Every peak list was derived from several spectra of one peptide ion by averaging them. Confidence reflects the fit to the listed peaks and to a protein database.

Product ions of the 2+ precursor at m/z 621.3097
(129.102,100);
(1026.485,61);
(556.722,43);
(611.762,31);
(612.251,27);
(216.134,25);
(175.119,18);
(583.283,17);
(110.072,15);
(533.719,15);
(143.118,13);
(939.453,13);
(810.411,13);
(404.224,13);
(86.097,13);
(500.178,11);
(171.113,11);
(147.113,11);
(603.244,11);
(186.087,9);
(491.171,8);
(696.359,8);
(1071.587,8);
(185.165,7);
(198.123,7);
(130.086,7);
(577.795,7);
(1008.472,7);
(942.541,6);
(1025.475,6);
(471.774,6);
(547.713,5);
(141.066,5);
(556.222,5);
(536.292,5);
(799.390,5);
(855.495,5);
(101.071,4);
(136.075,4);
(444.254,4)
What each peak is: 86.097: Imm-L/I, 136.075: Imm-Y, 175.119: y1, 198.123: b2-H2O, 216.134: b2, 404.224: y4, 577.795: y10^2+, 583.283: y5, 810.411: y7, 939.453: y8, 1008.472: y9-H2O, 1026.485: y9
What it could be:
1. SKSENLY[+15.9949]SAAR [99%]
Elemental formula: C51H84N16O20; Cleavages seen: 7 of 10; From protein: Glutamate-1-semialdehyde 2,1-aminomutase (hemL, P23893); Location: 2-12

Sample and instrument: Sample: Escherichia coli. Ions fragmented via HCD.